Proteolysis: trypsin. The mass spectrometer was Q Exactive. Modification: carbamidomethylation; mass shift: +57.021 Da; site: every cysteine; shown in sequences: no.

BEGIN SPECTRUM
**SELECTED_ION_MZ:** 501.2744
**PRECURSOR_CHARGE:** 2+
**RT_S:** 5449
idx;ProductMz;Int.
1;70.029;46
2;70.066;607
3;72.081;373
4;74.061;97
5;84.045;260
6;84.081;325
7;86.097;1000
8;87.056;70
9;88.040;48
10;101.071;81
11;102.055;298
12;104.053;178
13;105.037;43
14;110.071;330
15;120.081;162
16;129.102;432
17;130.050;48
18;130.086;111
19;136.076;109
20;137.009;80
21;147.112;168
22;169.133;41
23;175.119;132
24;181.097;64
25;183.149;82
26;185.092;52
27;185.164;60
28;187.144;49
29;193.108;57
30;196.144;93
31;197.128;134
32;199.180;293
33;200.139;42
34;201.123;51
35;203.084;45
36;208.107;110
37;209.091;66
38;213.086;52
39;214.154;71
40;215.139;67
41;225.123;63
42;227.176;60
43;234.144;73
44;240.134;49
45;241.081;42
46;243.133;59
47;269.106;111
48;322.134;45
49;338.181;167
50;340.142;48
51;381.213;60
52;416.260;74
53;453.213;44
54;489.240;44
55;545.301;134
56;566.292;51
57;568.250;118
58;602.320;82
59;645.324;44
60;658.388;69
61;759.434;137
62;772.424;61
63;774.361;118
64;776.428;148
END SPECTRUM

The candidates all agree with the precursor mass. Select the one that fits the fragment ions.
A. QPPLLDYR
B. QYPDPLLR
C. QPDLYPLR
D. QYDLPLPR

Answer A: QPPLLDYR. Ion types: b and y; matched: 5 for A, 1 for B, 2 for C and 1 for D.

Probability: 99%
Assignments:
| m/z | ion |
|---|---|
| 175.119 | y1 |
| 338.181 | y2 |
| 453.213 | y3 |
| 566.292 | y4 |
| 776.428 | y6 |
| 208.107 | b2-H2O |
| 209.091 | b2-NH3 |
| 101.071 | a1 |
| 602.320 | PLLDY internal |
| 70.066 | Imm-P |
| 84.045 | Imm-Q-NH3 |
| 86.097 | Imm-L/I |
| 88.040 | Imm-D |
| 136.076 | Imm-Y |
Probable co-eluting peptide: QLTLEQLR, 2+, precursor 500.79. Ions: y3 416.260, y4 545.301, y5 658.388, y6 759.434